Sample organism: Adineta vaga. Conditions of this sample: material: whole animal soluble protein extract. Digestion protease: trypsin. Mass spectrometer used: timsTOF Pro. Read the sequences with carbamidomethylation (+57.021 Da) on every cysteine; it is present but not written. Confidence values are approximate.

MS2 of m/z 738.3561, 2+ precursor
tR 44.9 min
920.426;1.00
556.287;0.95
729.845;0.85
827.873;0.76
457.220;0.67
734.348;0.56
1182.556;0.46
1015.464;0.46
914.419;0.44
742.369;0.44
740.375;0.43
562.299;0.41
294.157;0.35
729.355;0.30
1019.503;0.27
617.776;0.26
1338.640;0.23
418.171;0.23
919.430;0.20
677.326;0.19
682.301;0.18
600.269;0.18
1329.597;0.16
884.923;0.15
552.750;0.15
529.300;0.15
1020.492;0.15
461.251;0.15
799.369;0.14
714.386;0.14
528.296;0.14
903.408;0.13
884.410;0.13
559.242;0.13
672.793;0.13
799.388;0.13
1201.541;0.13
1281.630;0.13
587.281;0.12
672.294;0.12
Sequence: HGVYVWGDTWQK
Match probability: 0.99
Other contenders: none in contention
Mods: none; Precursor error: -1.2 ppm; Explained intensity: 69%; Observed mass: 1474.698 Da
Assignments: b3 at 294.157, b4 at 457.220, y3 at 461.251, a5 at 528.296, b5 at 556.287, y4 at 562.299, y5 at 677.326, prec-H2O++ at 729.355, prec-NH3++ at 729.845, y6 at 734.348, b6 at 742.369, b7 at 799.388, y7-NH3 at 903.408, b8 at 914.419, y7 at 920.426, b9 at 1015.464, y8 at 1019.503, y9 at 1182.556, b10 at 1201.541, y10 at 1281.630, b11 at 1329.597, y11 at 1338.640